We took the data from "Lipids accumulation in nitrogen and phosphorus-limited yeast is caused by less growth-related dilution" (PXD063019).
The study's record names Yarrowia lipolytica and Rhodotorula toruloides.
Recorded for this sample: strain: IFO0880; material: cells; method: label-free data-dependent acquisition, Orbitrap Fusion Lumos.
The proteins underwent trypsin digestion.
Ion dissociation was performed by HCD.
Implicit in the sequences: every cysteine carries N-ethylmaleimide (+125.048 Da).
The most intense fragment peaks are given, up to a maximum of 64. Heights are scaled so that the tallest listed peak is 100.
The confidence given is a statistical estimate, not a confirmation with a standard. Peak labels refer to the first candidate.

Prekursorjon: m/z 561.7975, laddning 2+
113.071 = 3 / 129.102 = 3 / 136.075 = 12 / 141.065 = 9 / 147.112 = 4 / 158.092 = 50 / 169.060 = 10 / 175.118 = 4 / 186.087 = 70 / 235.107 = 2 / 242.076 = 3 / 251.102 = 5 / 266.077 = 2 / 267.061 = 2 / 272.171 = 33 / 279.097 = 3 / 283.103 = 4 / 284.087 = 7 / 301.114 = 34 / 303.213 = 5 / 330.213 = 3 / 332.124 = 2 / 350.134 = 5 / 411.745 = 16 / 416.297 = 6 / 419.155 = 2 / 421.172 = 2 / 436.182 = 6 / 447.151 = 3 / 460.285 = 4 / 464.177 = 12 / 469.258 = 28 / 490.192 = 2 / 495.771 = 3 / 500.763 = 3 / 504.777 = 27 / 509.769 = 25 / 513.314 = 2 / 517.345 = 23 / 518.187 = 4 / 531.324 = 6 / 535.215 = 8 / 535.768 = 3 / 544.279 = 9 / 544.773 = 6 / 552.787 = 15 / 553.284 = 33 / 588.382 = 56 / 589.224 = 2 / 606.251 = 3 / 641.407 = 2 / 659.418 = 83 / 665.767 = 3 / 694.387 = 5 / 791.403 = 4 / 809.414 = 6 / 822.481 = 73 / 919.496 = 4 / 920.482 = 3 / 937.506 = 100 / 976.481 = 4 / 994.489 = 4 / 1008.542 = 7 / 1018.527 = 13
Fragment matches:
- y1 +K, 147.112
- y2 +R, 303.213
- y3 +L, 416.297
- y4 +T, 517.345
- y5 +A, 588.382
- y6 +A, 659.418
- y6(2+), 330.213
- y7 +Y, 822.481
- y7(2+), 411.745
- y8 +D, 937.506
- y8(2+), 469.258
- y9 +A, 1008.542
- y9(2+), 504.777
- b2 +NA, 186.087
- b3 +D, 301.114
- b4 +Y, 464.177
- b5 +A, 535.215
- b6 +A, 606.251
- b9 +TLR, 976.481
- y1-H2O, 129.102
- y6-H2O, 641.407
- y8-H2O, 919.496
- y8-NH3, 920.482
- y9-H2O(2+), 495.771
- b2-NH3, 169.060
- b3-H2O, 283.103
- b3-NH3, 284.087
- b4-NH3, 447.151
- b5-NH3, 518.187
- b6-NH3, 589.224
- a2, 158.092
- a4, 436.182
- prec-H2O(2+), 552.787
- prec-NH3(2+), 553.284
- internal-YA, 235.107
- internal-DY-CO, 251.102
- internal-DY, 279.097
- internal-ADY, 350.134
- internal-ADYA, 421.172
- imm(Y), 136.075
Sequences that fit:
1) NADYAATLRK - very high, 99%
Theoretical neutral mass: 1121.5829 Da | Mass error: -2.2 ppm | Cleavages seen: 9 of 9 | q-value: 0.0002 | Precursor neutral mass: 1121.580 Da | Residues whose order the peaks leave open: none